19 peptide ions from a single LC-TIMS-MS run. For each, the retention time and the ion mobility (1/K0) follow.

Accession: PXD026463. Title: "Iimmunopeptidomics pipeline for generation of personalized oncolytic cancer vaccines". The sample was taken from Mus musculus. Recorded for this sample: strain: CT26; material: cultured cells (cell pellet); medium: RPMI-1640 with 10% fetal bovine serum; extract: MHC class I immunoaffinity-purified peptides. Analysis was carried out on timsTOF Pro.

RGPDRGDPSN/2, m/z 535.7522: 9.3 min, 1/K0 0.837
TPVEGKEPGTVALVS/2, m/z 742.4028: 17.1 min, 1/K0 1.027
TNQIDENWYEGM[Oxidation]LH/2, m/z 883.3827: 20.2 min, 1/K0 1.109
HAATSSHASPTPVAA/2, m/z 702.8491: 9.1 min, 1/K0 1.016
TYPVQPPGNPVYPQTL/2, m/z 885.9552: 24.4 min, 1/K0 1.124
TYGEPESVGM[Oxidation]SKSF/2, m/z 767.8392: 15.0 min, 1/K0 1.039
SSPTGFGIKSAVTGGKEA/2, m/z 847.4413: 14.7 min, 1/K0 1.147
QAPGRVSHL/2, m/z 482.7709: 3.4 min, 1/K0 0.863
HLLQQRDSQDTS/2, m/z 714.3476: 8.8 min, 1/K0 0.993
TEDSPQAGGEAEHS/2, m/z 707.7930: 3.7 min, 1/K0 0.963
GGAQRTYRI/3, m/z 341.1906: 0.4 min, 1/K0 0.682
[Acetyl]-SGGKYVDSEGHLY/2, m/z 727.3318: 16.2 min, 1/K0 1.062
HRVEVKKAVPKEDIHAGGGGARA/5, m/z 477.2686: 3.7 min, 1/K0 0.862
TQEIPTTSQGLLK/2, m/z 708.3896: 17.4 min, 1/K0 1.013
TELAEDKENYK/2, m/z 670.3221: 9.7 min, 1/K0 0.970
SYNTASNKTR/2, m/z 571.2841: 3.7 min, 1/K0 0.917
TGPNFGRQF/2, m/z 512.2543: 15.4 min, 1/K0 0.844
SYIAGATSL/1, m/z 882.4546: 19.9 min, 1/K0 1.113
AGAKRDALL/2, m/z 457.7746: 8.7 min, 1/K0 0.839